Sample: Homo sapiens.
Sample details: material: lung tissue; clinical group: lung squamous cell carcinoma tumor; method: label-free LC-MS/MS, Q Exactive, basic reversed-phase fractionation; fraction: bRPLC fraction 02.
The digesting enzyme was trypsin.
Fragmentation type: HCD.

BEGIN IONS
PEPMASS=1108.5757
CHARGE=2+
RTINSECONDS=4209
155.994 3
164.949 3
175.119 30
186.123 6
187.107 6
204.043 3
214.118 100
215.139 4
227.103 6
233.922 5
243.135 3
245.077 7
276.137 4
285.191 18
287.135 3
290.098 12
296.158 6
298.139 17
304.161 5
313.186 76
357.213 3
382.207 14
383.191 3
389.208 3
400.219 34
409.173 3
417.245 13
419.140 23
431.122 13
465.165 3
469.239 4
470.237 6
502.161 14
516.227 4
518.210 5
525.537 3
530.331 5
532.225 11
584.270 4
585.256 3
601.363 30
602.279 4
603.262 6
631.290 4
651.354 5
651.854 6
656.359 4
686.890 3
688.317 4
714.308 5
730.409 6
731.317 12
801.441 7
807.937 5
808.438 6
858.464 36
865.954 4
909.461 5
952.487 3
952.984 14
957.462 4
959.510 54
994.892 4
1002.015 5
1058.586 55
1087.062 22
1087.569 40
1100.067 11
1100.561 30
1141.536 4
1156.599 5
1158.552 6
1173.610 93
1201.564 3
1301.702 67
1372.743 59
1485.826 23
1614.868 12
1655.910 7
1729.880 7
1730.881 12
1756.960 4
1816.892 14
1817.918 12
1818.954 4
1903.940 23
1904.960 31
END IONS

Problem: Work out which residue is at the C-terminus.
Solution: Arginine [R].

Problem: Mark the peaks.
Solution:
* 175.12 = y1
* 304.16 = y2
* 417.25 = y3
* 530.33 = y4
* 601.36 = y5
* 730.41 = y6
* 801.44 = y7
* 858.46 = y8
* 959.51 = y9
* 1058.59 = y10
* 1173.61 = y11
* 1301.70 = y12
* 651.35 = y12(2+)
* 1372.74 = y13
* 1485.83 = y14
* 1614.87 = y15
* 807.94 = y15(2+)
* 1729.88 = y16
* 1903.94 = y18
* 952.49 = y18(2+)
* 1002.02 = y19(2+)
* 214.12 = b2
* 313.19 = b3
* 400.22 = b4
* 602.28 = b6
* 731.32 = b7
* 1158.55 = b11
* 287.14 = y2-17
* 1156.60 = y11-17
* 382.21 = b4-18
* 469.24 = b5-18
* 584.27 = b6-18
* 1141.54 = b11-17
* 186.12 = a2
* 285.19 = a3
* 1100.07 = precursor-17(2+)
* 187.11 = internal-VS
* 215.14 = internal-EL-28
* 243.14 = internal-EL
* 245.08 = internal-DE
* 290.10 = internal-SSD
* 419.14 = internal-SSDE
* 651.85 = y12(2+) M+1
* 808.44 = y15(2+) M+1
* 1730.88 = y16 M+1

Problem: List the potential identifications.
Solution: (+43.01)-GLVSSDELAKDVTGAEALLER 99%

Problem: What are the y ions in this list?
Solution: y1, y2, y3, y4, y5, y6, y7, y8, y9, y10, y11, y12, y13, y14, y15, y16, y18 and y19.

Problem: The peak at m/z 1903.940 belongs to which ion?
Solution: m/z 1903.940 is due to y18, that is, the last 18 residues (SSDELAKDVTGAEALLER), charge 1+.

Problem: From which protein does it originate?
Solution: Spectrin alpha chain, non-erythrocytic 1 (SPTAN1, Q13813), residues 1360 to 1380.

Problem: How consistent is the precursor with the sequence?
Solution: Calculation gives m/z 1108.5739, hence an error of +1.6 ppm.